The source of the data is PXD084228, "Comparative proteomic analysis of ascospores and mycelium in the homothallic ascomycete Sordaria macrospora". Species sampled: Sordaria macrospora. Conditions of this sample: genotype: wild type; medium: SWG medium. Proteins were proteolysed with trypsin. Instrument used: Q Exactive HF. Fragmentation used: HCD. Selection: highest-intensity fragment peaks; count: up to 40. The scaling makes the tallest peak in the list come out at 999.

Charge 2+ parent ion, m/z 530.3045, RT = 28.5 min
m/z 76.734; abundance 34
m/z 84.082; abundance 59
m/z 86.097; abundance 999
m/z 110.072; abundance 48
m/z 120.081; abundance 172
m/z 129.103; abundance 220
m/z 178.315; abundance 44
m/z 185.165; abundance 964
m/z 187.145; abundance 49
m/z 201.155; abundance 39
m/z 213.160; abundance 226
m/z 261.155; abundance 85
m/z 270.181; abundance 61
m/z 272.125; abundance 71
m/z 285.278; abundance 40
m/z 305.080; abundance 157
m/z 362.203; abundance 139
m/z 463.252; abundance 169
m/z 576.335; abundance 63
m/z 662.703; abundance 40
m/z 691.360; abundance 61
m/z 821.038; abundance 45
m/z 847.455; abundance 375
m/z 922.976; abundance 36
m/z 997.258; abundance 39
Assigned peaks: 84.082 -> imm K-17; 86.097 -> imm L/I; 129.103 -> y1-18; 185.165 -> a2; 213.160 -> b2; 261.155 -> y2; 270.181 -> b3; 272.125 -> int. GVD; 362.203 -> y3; 463.252 -> y4; 576.335 -> y5; 691.360 -> y6; 847.455 -> y8
Best candidate: LVGVDLTTNK, 0.90
Modified residues: none; Cleavages seen: 7 of 9; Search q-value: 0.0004; Protein match: Major royal jelly protein (SMACR_08521, A0A8S8ZCS8); Position in protein: 181-190; Species: Sordaria macrospora; Measured neutral mass: 1058.594 Da; Residues the ladder does not order: L1-V2, N9-K10